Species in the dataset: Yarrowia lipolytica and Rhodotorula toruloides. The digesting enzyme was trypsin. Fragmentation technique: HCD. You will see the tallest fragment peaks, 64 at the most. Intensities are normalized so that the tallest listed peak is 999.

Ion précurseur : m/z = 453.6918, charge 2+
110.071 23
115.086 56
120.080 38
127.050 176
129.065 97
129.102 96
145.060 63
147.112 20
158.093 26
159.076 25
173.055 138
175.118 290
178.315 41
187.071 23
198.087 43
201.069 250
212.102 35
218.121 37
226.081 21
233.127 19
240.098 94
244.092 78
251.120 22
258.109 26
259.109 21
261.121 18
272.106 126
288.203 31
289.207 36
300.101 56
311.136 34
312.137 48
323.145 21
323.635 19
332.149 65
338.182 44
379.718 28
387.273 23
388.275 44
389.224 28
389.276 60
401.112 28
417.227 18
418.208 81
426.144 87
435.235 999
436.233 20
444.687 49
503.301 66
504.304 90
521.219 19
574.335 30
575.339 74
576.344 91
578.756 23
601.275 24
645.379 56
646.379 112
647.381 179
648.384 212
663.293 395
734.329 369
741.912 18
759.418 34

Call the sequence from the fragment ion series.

For the precursor at m/z 453.6918 in charge state 2+, the neutral mass is 905.369 Da.

Stepping through the y ions from the C-terminus, beginning from water plus a proton (19.018):
y1 175.118: +156.100 = R
y2 338.182: +163.064 = Y
y3 435.235: +97.053 = P
y4 663.293: +228.058 = C(+125.05)
y5 734.329: +71.036 = A
From the last y ion to the intact peptide (MH+): 172.05 = a gap consistent with D + G

The b-ion series, read from the N-terminus, with a start of 1.007 (one proton):
b2 173.055: +172.048 = a gap consistent with D + G
b3 244.092: +71.037 = A

That gives <gap 172.048>AC(+125.05)PYR; these steps do not settle the rest.

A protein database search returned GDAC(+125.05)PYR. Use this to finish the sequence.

172.048 = GD (calculated 172.048)
Calculated mass 905.370 Da; observed 905.369 Da.

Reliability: confident, 99%
Peak annotations:
- 145.060: a(2)
- 158.093: y(1)-NH3
- 159.076: int DA-CO
- 173.055: b(2)
- 175.118: y(1)
- 187.071: int DA
- 226.081: b(3)-H2O
- 233.127: int PY-CO
- 244.092: b(3)
- 261.121: int PY
- 272.106: int AC(+125.05)-CO
- 300.101: int AC(+125.05)
- 323.635: y(4)-NH3++
- 332.149: y(4)++
- 338.182: y(2)
- 417.227: y(3)-H2O
- 418.208: y(3)-NH3
- 435.235: y(3)
- 444.687: p-H2O++
- 663.293: y(4)
- 734.329: y(5)